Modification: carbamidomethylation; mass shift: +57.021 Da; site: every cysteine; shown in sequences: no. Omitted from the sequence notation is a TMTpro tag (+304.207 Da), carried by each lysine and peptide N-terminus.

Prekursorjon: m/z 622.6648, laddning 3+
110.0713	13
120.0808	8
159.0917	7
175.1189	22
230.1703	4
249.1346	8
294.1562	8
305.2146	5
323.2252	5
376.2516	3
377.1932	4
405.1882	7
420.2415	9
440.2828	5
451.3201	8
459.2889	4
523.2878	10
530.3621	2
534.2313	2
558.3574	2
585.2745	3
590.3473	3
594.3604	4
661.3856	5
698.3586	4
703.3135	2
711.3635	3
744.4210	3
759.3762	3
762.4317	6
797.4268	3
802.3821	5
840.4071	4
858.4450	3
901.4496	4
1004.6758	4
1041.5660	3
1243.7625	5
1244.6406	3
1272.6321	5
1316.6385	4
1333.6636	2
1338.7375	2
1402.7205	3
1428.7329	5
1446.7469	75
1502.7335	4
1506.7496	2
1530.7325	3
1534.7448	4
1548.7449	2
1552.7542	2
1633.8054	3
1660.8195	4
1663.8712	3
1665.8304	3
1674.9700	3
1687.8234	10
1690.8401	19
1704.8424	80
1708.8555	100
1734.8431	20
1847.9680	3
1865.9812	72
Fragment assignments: none made
Matches: unassigned
Measured neutral mass: 1864.973 Da

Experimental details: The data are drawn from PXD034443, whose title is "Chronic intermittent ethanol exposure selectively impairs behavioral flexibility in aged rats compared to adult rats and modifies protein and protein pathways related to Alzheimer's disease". The sample originates from Rattus norvegicus. Sample details: material: hippocampus; time: aged (70 weeks old at start); tmt mix: ethanol gavage and water gavage rats; fraction: 7. The protease here was trypsin. For these measurements the instrument was Q Exactive HF.